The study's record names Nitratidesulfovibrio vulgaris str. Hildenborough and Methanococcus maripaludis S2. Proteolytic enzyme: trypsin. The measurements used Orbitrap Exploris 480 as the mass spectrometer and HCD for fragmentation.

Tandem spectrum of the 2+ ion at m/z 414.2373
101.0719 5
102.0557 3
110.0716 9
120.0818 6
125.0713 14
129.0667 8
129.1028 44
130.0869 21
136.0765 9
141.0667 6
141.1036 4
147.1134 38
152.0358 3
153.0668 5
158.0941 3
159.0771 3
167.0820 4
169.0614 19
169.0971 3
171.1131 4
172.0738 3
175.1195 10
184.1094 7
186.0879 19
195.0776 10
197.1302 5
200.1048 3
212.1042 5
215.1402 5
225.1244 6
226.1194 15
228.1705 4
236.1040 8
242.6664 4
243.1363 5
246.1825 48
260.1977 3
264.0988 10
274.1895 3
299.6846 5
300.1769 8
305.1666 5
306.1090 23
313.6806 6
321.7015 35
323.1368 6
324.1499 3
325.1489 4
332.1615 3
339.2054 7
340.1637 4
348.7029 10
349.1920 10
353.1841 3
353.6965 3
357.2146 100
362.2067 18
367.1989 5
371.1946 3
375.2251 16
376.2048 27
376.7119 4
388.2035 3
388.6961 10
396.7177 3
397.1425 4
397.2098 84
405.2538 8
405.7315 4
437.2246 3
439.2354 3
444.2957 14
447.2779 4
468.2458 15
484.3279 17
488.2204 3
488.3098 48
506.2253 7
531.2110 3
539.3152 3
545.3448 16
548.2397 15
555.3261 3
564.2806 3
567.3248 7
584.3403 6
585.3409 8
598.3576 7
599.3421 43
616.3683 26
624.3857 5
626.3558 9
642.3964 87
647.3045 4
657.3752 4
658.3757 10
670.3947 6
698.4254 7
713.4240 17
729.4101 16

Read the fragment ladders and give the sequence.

Precursor record: m/z 414.2373 | charge 2+ | neutral mass 826.460 Da.

y ions read from the C-terminal end; the starting point is water plus a proton (19.018):
y1 147.1134: +128.0956 = K
y2 246.1825: +99.0691 = V
y3 375.2251: +129.0426 = E
y4 488.3098: +113.0847 = L/I
y5 616.3683: +128.0585 = Q
y6 713.4240: +97.0557 = P
The gap from the last y ion to the whole peptide (MH+) is 114.04, which corresponds to N

Take a proton (1.007) as the start and read the b series from the N-terminus:
b2 212.1042: +211.0969 = maybe N + P; order not shown
b3 340.1637: +128.0595 = Q

The matched peptide is NPQIEVK, calculated mass 826.455 Da. The ladders do not distinguish L from I.

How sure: very high
Annotated peaks: [(101.07, "immonium Q"), (102.06, "immonium E"), (129.10, "y1-H2O"), (130.09, "y1-NH3"), (147.11, "y1"), (184.11, "a2"), (195.08, "b2-NH3"), (212.10, "b2"), (228.17, "y2-H2O"), (246.18, "y2"), (299.68, "y5-H2O^2"), (300.18, "y5-NH3^2"), (323.14, "b3-NH3"), (339.21, "PQI internal"), (340.16, "b3"), (348.70, "y6-NH3^2"), (353.18, "QIE-H2O internal"), (357.21, "y6^2"), (371.19, "QIE internal"), (375.23, "y3"), (468.25, "PQIE internal"), (488.31, "y4"), (564.28, "b5-H2O"), (598.36, "y5-H2O"), (599.34, "y5-NH3"), (616.37, "y5"), (713.42, "y6")]